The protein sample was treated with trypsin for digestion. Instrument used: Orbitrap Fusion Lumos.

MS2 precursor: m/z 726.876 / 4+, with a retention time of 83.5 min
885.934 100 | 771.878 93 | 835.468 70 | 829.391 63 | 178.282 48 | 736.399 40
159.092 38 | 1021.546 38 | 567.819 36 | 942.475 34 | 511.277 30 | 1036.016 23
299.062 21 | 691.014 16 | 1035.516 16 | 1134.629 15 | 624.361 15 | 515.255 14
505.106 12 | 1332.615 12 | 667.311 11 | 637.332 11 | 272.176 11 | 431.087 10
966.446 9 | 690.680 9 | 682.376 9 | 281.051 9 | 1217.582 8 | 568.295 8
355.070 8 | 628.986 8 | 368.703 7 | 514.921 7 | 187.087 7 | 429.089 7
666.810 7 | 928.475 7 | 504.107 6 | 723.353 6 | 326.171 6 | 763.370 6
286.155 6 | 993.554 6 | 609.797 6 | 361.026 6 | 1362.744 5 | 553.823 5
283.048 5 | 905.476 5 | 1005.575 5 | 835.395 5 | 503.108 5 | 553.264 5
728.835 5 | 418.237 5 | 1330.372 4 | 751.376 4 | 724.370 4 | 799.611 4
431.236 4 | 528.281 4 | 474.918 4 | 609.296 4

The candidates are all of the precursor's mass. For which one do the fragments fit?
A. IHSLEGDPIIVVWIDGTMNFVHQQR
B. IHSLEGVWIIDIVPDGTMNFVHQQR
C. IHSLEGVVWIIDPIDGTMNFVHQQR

C
Ion matches (b and y): 9 for A, 10 for B and 27 for C.

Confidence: 99%
Identified fragments: 159.09: Imm-W, 286.16: int(VW), 326.17: int(IDP), 368.70: b7++, 418.24: b8++, 431.24: y3, 511.28: b9++, 514.92: y13+++, 515.26: y13+++ isotope, 528.28: int(WIID), 553.26: y14+++, 567.82: b10++, 568.30: y4, 609.30: y10++, 609.80: y10++ isotope, 624.36: b11++, 637.33: b6, 666.81: y11++, 690.68: y17+++, 691.01: y17+++ isotope, 723.35: y12++, 736.40: b7, 763.37: y13-NH3++, 771.88: y13++, 829.39: y14++, 835.47: b8, 885.93: y15++, 928.48: y7, 942.48: y16++, 993.55: a9, 1021.55: b9, 1035.52: y17++, 1036.02: y17++ isotope, 1134.63: b10, 1217.58: y10, 1332.62: y11, 1362.74: b12